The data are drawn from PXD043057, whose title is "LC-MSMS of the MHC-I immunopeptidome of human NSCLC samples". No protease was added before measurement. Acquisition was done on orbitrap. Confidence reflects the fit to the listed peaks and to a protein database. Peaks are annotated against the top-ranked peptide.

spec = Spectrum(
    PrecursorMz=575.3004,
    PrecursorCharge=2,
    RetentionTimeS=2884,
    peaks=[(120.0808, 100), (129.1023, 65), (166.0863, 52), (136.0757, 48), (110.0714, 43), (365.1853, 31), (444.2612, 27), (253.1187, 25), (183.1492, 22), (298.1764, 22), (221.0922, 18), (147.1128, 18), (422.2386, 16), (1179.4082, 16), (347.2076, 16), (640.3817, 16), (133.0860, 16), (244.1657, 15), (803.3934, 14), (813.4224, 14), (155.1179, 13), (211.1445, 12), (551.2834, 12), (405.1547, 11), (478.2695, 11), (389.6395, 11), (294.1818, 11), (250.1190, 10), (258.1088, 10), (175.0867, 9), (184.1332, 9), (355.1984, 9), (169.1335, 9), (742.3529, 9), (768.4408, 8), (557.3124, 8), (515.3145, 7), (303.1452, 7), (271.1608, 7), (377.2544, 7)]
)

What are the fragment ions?
166.0863 is y1, 253.1187 is y2, 803.3934 is y7, 347.2076 is b3, 444.2612 is b4, 271.1608 is b5 2+, 640.3817 is b6, 768.4408 is b7, 294.1818 is int. PPV, 422.2386 is int. PPVQ, 551.2834 is int. PPVQE, 120.0808 is F immonium

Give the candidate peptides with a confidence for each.
KFAPPVQESF - almost certain, 99%